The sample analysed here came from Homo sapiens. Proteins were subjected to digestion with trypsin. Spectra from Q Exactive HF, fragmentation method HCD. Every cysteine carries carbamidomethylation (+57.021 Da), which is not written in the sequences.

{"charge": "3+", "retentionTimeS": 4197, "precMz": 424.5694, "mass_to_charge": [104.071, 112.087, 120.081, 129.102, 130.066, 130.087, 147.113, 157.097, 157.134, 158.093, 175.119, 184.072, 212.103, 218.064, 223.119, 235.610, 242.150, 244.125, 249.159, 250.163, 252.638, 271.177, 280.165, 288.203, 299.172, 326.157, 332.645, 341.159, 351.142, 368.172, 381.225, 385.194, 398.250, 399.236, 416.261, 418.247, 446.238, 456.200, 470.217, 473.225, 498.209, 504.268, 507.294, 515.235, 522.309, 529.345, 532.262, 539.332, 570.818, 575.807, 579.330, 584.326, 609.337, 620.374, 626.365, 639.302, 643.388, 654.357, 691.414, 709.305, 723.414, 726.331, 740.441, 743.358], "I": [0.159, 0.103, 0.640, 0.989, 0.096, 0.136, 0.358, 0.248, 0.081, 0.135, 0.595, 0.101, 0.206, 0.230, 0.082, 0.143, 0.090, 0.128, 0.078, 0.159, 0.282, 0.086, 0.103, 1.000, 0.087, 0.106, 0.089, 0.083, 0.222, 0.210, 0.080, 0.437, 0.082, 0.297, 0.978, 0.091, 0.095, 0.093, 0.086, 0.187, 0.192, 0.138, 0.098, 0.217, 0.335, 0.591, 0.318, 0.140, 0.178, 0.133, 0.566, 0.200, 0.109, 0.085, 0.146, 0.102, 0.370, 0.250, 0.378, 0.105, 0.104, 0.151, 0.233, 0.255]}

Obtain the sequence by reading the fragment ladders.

The neutral mass of the precursor (m/z 424.5694, 3+) is 1270.686 Da.

y ions: C-terminus first, starting mass water plus a proton (19.018):
y1 175.119: +156.101 = R
y2 288.203: +113.084 = L/I
y3 416.261: +128.058 = Q
y4 529.345: +113.084 = L/I
y5 643.388: +114.043 = N
y6 740.441: +97.053 = P
Spacing between the final y ion and MH+: 531.25 = a gap that this step does not resolve

Stepping through the b ions from the N-terminus, beginning from a proton (1.007):
b ion 385.194: +384.187 = a gap that this step does not resolve
b ion 532.262: +147.068 = F
b ion 743.358: +211.096 = a gap, perhaps N + P

These steps get as far as [gap 384.187]FPNLQLR, leaving the gaps open. Any L could be I.

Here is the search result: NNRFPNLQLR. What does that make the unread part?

Gap 384.187 -> NNR (384.187)
Whole peptide: calculated 1270.689 Da, measured 1270.686.

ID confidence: very high
Fragment annotation: 175.119 y1, 288.203 y2, 416.261 y3, 529.345 y4, 643.388 y5, 740.441 y6, 522.309 y8^2, 579.330 y9^2, 385.194 b3, 532.262 b4, 743.358 b6, 158.093 y1-NH3, 271.177 y2-NH3, 398.250 y3-H2O, 399.236 y3-NH3, 626.365 y5-NH3, 723.414 y6-NH3, 570.818 y9-NH3^2, 515.235 b4-NH3, 726.331 b6-NH3, 504.268 a4, 212.103 int. PN, 242.150 int. LQ, 112.087 Imm-R-NH3, 120.081 Imm-F